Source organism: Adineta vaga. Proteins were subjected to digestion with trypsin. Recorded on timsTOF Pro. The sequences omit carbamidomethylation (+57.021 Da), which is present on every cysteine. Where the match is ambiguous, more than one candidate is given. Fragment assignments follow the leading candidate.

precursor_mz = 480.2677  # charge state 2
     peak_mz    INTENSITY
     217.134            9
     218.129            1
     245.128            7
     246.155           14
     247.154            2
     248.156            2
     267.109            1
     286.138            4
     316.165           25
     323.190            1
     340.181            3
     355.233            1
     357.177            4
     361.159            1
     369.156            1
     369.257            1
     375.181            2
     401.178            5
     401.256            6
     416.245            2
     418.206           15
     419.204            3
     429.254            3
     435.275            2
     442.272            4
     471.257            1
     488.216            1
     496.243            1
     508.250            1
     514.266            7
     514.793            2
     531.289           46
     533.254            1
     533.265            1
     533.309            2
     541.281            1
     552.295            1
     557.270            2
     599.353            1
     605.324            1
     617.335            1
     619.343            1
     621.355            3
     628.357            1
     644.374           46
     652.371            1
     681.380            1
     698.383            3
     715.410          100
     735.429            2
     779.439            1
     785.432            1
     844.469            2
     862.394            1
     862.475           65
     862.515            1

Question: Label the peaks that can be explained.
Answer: [(418.206, "y3+ +ENR"), (531.289, "y4+ +L"), (644.374, "y5+ +I"), (715.410, "y6+ +A"), (862.475, "y7+ +F"), (245.128, "b2+ +PF"), (316.165, "b3+ +A"), (429.254, "b4+ +I"), (785.432, "b7+ +LEN"), (401.178, "y3-NH3+"), (514.266, "y4-NH3+"), (698.383, "y6-NH3+"), (844.469, "y7-H2O+"), (217.134, "a2+"), (401.256, "a4+"), (471.257, "prec-H2O++"), (357.177, "LEN internal")]

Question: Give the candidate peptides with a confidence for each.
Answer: PFAILENR
Assignment confidence: confident

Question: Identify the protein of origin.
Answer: Uncharacterized protein (IZO911_LOCUS27557, A0A814V4Z4, Adineta steineri), residues 13 to 20; number of other genes with the same peptide: 8.

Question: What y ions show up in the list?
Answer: y3, y4, y5, y6 and y7.